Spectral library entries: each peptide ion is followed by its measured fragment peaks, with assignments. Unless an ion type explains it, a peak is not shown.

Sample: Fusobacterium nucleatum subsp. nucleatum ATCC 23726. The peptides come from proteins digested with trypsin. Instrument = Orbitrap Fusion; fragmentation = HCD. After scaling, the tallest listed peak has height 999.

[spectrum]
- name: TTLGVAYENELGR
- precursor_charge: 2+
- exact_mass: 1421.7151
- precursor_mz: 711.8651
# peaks
129.102,140 (int(GV-CO))
136.076,68 (Imm-Y)
157.097,103 (int(GV))
158.093,22 (y1-NH3+)
171.113,72 (int(LG))
175.108,182 (a2+)
175.119,100 (y1+)
185.092,292 (b2-H2O+)
187.144,70 (int(TL-CO))
203.103,206 (b2+)
207.113,37 (int(AY-CO))
215.139,60 (int(TL))
228.135,40 (int(GVA))
232.141,85 (y2+)
235.108,25 (int(AY))
244.093,46 (int(EN))
254.150,49 (int(TLG-H2O))
270.182,89 (int(LGV))
272.161,55 (int(TLG))
293.114,22 (int(YE))
298.177,140 (b3-H2O+)
345.225,124 (y3+)
355.198,99 (b4-H2O+)
357.178,32 (int(NEL))
371.230,24 (int(TLGV))
373.209,138 (b4+)
474.268,41 (y4+)
571.284,29 (y5-NH3+)
588.311,225 (y5+)
699.343,29 (y6-H2O+)
717.354,235 (y6+)
880.417,518 (y7+)
934.432,32 (y8-NH3+)
951.454,999 (y8+)
1050.522,176 (y9+)
1090.517,25 (y10-NH3+)
1107.543,616 (y10+)
1220.628,168 (y11+)
Posterior probability: 0.99

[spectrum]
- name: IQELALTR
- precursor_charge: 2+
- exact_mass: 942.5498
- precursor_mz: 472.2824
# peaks
101.071,29 (Imm-Q)
112.087,35 (Imm-R-NH3)
157.134,32 (int(LA-CO))
158.093,79 (y1-NH3+)
175.119,414 (y1+)
185.129,54 (int(LA))
197.129,40 (int(LT-H2O))
215.139,92 (int(LT))
225.124,166 (b2-NH3+)
230.114,31 (int(QE-CO))
240.098,60 (int(QE-H2O))
242.150,213 (b2+)
243.134,76 (int(EL))
258.109,80 (int(QE))
259.141,153 (y2-NH3+)
276.167,115 (y2+)
296.161,45 (int(ELA-H2O))
314.172,127 (int(ELA))
353.183,33 (b3-H2O+)
354.166,124 (b3-NH3+)
371.193,81 (b3+)
372.225,83 (y3-NH3+)
389.251,198 (y3+)
406.736,281 (y7-H2O++)
443.262,37 (y4-NH3+)
460.289,377 (y4+)
573.373,494 (y5+)
684.405,102 (y6-H2O+)
702.415,999 (y6+)
812.463,38 (y7-H2O+)
813.448,264 (y7-NH3+)
830.474,292 (y7+)
Posterior probability: 0.99

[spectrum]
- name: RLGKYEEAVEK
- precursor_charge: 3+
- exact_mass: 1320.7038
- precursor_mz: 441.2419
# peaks
129.102,997 (y1-H2O+)
130.086,585 (y1-NH3+)
136.076,999 (Imm-Y)
143.118,266 (int(LG-CO))
147.113,733 (y1+)
171.113,94 (int(LG))
201.087,100 (int(EA))
201.124,114 (int(VE-CO))
211.108,102 (int(VE-H2O))
229.119,112 (int(VE))
258.145,346 (y2-H2O+)
259.093,76 (int(EE))
265.119,76 (int(YE-CO))
276.156,184 (y2+)
293.114,98 (int(YE))
300.685,201 (b5-H2O++)
309.690,81 (b5++)
312.119,83 (int(EEA-H2O))
327.215,303 (b3+)
330.130,142 (int(EEA))
375.225,96 (y3+)
425.204,525 (y7-H2O++)
438.283,124 (b4-NH3+)
438.733,78 (b7++)
446.264,121 (y4+)
455.310,462 (b4+)
474.252,150 (b8++)
575.304,115 (y5+)
704.347,104 (y6+)
729.405,78 (b6-H2O+)
747.416,78 (b6+)
876.458,113 (b7+)
919.499,119 (a8+)
947.496,94 (b8+)
Posterior probability: 0.99

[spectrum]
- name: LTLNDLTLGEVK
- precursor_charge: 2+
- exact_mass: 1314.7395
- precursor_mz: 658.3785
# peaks
129.102,550 (y1-H2O+)
130.086,213 (y1-NH3+)
147.113,518 (y1+)
187.144,999 (a2+)
197.129,591 (b2-H2O+)
215.139,623 (b2+)
246.182,366 (y2+)
310.213,213 (b3-H2O+)
343.162,310 (int(LND))
432.246,508 (y4+)
444.210,141 (int(TLND))
539.284,145 (b5-H2O+)
545.331,382 (y5+)
646.378,583 (y6+)
759.461,344 (y7+)
874.491,293 (y8+)
988.532,632 (y9+)
1101.613,373 (y10+)
Posterior probability: 0.99